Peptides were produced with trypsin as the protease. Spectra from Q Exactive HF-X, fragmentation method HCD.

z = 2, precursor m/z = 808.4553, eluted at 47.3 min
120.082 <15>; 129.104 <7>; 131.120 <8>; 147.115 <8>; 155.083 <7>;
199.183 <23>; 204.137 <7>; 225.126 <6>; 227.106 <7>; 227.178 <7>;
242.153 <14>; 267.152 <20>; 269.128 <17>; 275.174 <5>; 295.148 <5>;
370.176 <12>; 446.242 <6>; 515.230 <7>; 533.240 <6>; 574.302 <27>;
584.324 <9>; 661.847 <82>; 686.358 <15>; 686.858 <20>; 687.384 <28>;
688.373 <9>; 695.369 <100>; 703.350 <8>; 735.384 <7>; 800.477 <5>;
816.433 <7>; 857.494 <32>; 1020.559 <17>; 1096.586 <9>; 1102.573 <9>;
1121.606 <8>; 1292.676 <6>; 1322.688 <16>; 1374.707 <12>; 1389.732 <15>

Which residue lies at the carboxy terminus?
K (lysine).

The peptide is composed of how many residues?
Number of residues: 17.

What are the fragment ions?
147.12: y1, 204.14: y2, 275.17: y3, 446.24: y5, 574.30: y7, 687.38: y8, 800.48: y9, 857.49: y10, 1020.56: y11, 1121.61: y12, 1292.68: y14, 1389.73: y15, 695.37: y15++, 227.18: b2, 816.43: b8, 129.10: y1-H2O, 686.36: y15-H2O++, 686.86: y15-NH3++, 199.18: a2, 155.08: internal PG, 242.15: internal IGA, 269.13: internal PGN, 370.18: internal PGNT, 533.24: internal PGNTY

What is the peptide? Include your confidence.
LIPGNTYGIIGANGAGK (prob. 99%)